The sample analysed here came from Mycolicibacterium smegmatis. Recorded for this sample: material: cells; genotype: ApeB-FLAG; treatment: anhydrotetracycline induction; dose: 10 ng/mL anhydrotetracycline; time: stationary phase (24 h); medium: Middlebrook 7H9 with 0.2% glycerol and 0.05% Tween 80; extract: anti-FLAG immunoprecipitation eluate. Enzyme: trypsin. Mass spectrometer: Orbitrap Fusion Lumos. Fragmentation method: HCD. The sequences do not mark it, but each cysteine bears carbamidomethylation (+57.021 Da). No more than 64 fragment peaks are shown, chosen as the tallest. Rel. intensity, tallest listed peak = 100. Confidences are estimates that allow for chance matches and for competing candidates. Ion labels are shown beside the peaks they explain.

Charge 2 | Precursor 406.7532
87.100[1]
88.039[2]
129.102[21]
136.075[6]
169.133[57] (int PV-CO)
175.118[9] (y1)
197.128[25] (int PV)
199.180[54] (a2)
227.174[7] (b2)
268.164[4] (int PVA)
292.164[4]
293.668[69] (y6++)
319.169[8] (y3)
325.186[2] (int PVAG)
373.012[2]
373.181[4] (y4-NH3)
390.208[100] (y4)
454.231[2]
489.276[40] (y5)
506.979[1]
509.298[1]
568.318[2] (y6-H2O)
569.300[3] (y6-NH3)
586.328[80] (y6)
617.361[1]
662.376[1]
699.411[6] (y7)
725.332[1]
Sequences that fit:
  LIPVAGSR	high
Mods: none
Elemental formula: C36H65N11O10
Theoretical neutral mass: 811.4916 Da
Cleavages seen: 6 of 7
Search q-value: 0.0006
Protein match: Monoacylglycerol lipase (MSMEG_0220, A0QNZ7)
Species: Mycolicibacterium smegmatis
Observed mass: 811.492 Da
Residues the ladder does not order: G6-S7